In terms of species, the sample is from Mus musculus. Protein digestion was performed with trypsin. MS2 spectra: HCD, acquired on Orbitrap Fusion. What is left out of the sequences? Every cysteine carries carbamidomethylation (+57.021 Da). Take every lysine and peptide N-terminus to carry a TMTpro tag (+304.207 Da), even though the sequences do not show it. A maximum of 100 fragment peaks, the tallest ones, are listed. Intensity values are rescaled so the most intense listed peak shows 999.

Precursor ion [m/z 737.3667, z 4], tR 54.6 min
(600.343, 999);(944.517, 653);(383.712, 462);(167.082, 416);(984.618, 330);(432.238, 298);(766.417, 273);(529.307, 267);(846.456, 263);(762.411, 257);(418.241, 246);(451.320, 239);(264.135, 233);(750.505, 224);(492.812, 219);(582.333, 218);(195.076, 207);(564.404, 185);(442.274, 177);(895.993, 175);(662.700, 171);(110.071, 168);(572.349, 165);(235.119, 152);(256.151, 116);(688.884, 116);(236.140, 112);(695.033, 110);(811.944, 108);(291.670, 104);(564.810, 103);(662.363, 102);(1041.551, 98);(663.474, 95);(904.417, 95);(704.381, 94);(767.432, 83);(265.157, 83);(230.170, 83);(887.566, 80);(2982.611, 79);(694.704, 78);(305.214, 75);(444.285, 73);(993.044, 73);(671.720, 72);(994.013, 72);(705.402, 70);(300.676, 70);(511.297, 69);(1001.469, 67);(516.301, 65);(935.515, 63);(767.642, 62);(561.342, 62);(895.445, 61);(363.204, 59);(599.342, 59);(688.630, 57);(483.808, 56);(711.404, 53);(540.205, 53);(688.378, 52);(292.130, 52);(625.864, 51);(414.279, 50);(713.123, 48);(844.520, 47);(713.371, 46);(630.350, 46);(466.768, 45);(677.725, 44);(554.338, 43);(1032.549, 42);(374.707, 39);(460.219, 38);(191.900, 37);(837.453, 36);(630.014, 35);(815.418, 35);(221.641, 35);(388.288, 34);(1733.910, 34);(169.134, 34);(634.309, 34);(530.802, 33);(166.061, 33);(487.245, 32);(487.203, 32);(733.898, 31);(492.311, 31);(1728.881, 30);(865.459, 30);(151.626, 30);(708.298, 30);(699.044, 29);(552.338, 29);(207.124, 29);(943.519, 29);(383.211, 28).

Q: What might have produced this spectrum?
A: HSAPS(ph)PPVS(ph)VGSEEHPHSVLK (99%)

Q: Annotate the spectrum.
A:
  451.32 y1 +K
  564.40 y2 +L
  663.47 y3 +V
  750.51 y4 +S
  887.57 y5 +H
  444.29 y5^2+
  984.62 y6 +P
  492.81 y6^2+
  561.34 y7^2+ +H
  625.86 y8^2+ +E
  733.90 y10^2+ +SE
  762.41 y11^2+ +G
  811.94 y12^2+ +V
  895.45 y13^2+ +S(ph)
  442.27 b1 +H
  221.64 b1^2+
  529.31 b2 +S
  265.16 b2^2+
  600.34 b3 +A
  300.68 b3^2+
  483.81 y6-18^2+
  552.34 y7-18^2+
  846.46 y13-98^2+
  895.99 y14-98^2+
  944.52 y15-98^2+
  993.04 y16-98^2+
  511.30 b2-18
  256.15 b2-18^2+
  582.33 b3-18
  291.67 b3-18^2+
  766.42 b5-98
  383.71 b5-98^2+
  432.24 b6-98^2+
  414.28 a1
  572.35 a3
  207.12 internal-HP-28
  235.12 internal-HP
  110.07 H immonium
  305.21 cleaved tag

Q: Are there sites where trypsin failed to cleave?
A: Missed sites: 0.

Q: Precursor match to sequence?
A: Calculation gives m/z 737.3656, hence an error of +1.4 ppm.